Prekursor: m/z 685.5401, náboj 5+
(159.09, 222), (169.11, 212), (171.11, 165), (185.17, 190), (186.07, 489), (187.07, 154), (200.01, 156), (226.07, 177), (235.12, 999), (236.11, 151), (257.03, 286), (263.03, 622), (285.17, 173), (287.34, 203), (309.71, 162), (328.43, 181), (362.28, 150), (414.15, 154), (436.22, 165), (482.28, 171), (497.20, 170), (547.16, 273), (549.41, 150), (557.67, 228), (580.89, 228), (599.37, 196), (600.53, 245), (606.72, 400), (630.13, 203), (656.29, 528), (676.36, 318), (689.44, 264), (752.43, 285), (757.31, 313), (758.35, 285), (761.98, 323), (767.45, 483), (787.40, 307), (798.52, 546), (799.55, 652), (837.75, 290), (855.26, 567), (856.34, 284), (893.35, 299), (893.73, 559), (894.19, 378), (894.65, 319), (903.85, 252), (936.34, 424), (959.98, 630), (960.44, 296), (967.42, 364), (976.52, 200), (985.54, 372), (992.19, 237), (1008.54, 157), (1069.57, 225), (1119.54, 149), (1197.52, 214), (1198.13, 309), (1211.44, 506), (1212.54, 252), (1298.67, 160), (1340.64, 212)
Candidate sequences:
#1 VYVGQAQDGISAVKFVYDK(+57.02)SPEEVTGEEHGK	very weak, 35%
#2 VYVGQAQDGISAVK(+57.02)FVYDKSPEEVTGEEHGK	very weak, 20%
#3 VYVGQAQDGISAVKFVYD(+57.02)KSPEEVTGEEHGK	very weak, 10%
#4 something unlisted	very weak, 35%
The doubt is over which residue is modified.
Labelled peaks under the best match:
(159.09, 222) unknown, (169.11, 212) unknown, (171.11, 165) y3++, (185.17, 190) unknown, (186.07, 489) y2-H2O+, (187.07, 154) unknown, (200.01, 156) unknown, (226.07, 177) unknown, (235.12, 999) a2+, (236.11, 151) unknown, (257.03, 286) unknown, (263.03, 622) b2+, (285.17, 173) unknown, (287.34, 203) unknown, (309.71, 162) unknown, (328.43, 181) unknown, (362.28, 150) b3+, (414.15, 154) unknown, (436.22, 165) unknown, (482.28, 171) unknown, (497.20, 170) unknown, (547.16, 273) b5+, (549.41, 150) unknown, (557.67, 228) y10++, (580.89, 228) unknown, (599.37, 196) y5+, (600.53, 245) unknown, (606.72, 400) unknown, (630.13, 203) unknown, (656.29, 528) y6+, (676.36, 318) unknown, (689.44, 264) unknown, (752.43, 285) unknown, (757.31, 313) y7+, (758.35, 285) unknown, (761.98, 323) unknown, (767.45, 483) unknown, (787.40, 307) unknown, (798.52, 546) y21+++, (799.55, 652) unknown, (837.75, 290) unknown, (855.26, 567) y23+++, (856.34, 284) unknown, (893.35, 299) unknown, (893.73, 559) y24+++, (894.19, 378) unknown, (894.65, 319) unknown, (903.85, 252) unknown, (936.34, 424) y25+++, (959.98, 630) y26+++, (960.44, 296) unknown, (967.42, 364) unknown, (976.52, 200) unknown, (985.54, 372) y9+, (992.19, 237) unknown, (1008.54, 157) unknown, (1069.57, 225) unknown, (1119.54, 149) unknown, (1197.52, 214) y21++, (1198.13, 309) unknown, (1211.44, 506) y11+, (1212.54, 252) y11+ isotope, (1298.67, 160) y12+, (1340.64, 212) unknown

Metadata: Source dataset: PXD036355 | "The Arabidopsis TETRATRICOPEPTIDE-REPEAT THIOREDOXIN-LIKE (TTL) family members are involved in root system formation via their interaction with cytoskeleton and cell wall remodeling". The biological source of the sample is Arabidopsis thaliana. The proteins underwent trypsin digestion. The data come from Orbitrap Fusion. Fragments were measured at unit resolution, so match them within 0.5 m/z.